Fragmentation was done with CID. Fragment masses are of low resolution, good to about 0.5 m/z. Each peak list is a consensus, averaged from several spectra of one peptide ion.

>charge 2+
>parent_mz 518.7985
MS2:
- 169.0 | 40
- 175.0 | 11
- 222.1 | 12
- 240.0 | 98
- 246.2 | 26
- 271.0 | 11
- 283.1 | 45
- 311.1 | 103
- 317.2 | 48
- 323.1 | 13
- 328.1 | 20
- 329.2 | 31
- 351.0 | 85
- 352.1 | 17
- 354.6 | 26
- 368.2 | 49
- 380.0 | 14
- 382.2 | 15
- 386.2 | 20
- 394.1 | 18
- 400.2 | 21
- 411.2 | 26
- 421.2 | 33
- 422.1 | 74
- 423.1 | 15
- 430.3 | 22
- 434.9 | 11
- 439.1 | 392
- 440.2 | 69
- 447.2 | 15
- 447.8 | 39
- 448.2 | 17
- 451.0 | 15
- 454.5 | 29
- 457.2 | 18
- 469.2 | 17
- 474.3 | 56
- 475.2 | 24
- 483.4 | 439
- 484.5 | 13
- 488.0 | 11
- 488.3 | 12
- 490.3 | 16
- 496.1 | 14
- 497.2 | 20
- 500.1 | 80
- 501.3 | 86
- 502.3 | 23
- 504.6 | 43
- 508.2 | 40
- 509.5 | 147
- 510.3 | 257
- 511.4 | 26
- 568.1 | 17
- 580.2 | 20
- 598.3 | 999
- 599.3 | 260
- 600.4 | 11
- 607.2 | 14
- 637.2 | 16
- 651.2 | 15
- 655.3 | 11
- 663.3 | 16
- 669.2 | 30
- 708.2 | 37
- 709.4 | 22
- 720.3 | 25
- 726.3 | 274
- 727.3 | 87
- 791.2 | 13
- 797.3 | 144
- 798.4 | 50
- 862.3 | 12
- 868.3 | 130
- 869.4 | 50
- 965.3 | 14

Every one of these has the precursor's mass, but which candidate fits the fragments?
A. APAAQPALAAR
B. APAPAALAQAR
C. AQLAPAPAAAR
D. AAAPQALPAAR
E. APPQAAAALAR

A (APAAQPALAAR).

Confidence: 0.99
Explained peaks:
ion	m/z
y(2)	246.2
y(3)	317.2
y(4)	430.3
y(5)	501.3
y(6)	598.3
y(7)	726.3
y(8)	797.3
y(9)	868.3
y(10)++	483.4
b(2)	169.0
b(3)	240.0
b(4)	311.1
b(5)	439.1
b(8)	720.3
b(5)-H2O	421.2
b(5)-NH3	422.1
a(4)	283.1
a(5)	411.2
a(6)	508.2
precursor-H2O++	509.5
b(5)-NH3 isotope	423.1
b(5) isotope	440.2
y(5) isotope	502.3
y(6) isotope	599.3
y(7) isotope	727.3
y(8) isotope	798.4
y(9) isotope	869.4